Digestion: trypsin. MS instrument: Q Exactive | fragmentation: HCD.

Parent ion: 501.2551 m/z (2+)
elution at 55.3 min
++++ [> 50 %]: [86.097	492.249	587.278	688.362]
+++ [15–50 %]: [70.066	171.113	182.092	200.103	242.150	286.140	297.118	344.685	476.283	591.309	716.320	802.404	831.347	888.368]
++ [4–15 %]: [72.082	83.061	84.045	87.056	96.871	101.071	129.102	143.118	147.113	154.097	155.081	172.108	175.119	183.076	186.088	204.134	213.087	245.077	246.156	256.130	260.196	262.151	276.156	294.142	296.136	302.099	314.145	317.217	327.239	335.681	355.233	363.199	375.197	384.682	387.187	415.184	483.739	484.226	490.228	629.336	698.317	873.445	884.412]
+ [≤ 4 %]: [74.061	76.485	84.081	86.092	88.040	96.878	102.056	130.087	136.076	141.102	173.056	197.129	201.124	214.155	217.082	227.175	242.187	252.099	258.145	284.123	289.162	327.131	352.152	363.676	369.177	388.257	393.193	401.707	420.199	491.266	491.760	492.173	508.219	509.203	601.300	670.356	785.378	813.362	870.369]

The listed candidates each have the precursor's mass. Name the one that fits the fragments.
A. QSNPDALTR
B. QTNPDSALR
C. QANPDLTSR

C
b and y ions with a match: 2 for A, 2 for B and 12 for C.

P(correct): 0.99
Fragment annotation: 70.07 [P immonium]; 74.06 [T immonium]; 84.05 [Q-17 immonium]; 86.10 [L/I immonium]; 87.06 [N immonium]; 88.04 [D immonium]; 101.07 [a1]; 172.11 [a2]; 175.12 [y1]; 182.09 [b2-18]; 183.08 [b2-17]; 186.09 [internal AN]; 200.10 [b2]; 213.09 [internal PD]; 262.15 [y2]; 296.14 [b3-18]; 297.12 [b3-17]; 314.15 [b3]; 327.13 [internal NPD]; 335.68 [y6-18^2]; 344.69 [y6^2]; 363.20 [y3]; 393.19 [b4-18]; 401.71 [y7^2]; 476.28 [y4]; 492.25 [parent-18^2]; 508.22 [b5-18]; 509.20 [b5-17]; 591.31 [y5]; 670.36 [y6-18]; 688.36 [y6]; 785.38 [y7-17]; 802.40 [y7]; 873.45 [y8]
Further peaks fit a co-eluting peptide: LGDEPDEAR (2+, m/z 501.23): 171.11 [b2]; 246.16 [y2]; 286.14 [b3]; 375.20 [y3]; 415.18 [b4]; 490.23 [y4]; 587.28 [y5]; 716.32 [y6]; 831.35 [y7]; 888.37 [y8]